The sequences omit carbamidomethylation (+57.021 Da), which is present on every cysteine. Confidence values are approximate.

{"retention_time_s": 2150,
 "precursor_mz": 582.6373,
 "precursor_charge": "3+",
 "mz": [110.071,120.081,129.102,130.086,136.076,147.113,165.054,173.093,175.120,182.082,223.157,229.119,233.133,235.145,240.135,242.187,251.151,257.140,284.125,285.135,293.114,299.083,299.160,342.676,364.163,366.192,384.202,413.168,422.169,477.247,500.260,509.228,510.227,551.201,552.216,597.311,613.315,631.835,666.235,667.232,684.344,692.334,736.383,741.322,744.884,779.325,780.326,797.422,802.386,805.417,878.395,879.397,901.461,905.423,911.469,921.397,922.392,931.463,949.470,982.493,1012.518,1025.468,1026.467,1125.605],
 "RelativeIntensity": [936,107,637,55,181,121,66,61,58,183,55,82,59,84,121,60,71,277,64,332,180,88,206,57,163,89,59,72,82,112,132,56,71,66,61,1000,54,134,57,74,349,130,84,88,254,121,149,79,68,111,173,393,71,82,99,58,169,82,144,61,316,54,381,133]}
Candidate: GSIPEHITNLSPSHTR
Confidence: 99%
Mods: none
Theoretical neutral mass: 1744.8856 Da
Share of listed intensity explained: 46%
Measured neutral mass: 1744.890 Da
Assignments: 597.311 -> y5+; 110.071 -> immonium H; 684.344 -> y6+; 1012.518 -> y9+; 744.884 -> y13++; 299.160 -> y5++; 364.163 -> int PEH; 949.470 -> b9+; 631.835 -> y11++; 1125.605 -> y10+; 500.260 -> y4+; 692.334 -> int PEHITN; 240.135 -> b3-H2O+; 477.247 -> int IPEH; 911.469 -> y8+; 931.463 -> b9-H2O+; 797.422 -> y7+; 251.151 -> int HI; 175.120 -> y1+; 342.676 -> y6++; 223.157 -> int HI-CO
Probably mixed in: HFVLDECDK, charge 2, m/z 581.77; its peaks: 147.113 -> y1+; 285.135 -> b2+; 384.202 -> b3+; 422.169 -> y3+; 779.325 -> y6+; 878.395 -> y7+; 1025.468 -> y8+

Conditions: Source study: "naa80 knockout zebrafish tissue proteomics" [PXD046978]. Source organism: Danio rerio. Tissue lysis in NP-40 buffer, reduction/alkylation, protein aggregation capture on magnetic beads, trypsin/LysC digestion, C18 desalting; nanoLC 50 cm C18, 195 min gradient, Orbitrap Exploris 480 DDA Top15 HCD. The sample: material: gut; genotype: wild type. Protease for the digest: trypsin. The peptide ions were fragmented by HCD; the mass spectrometer was Orbitrap Exploris 480.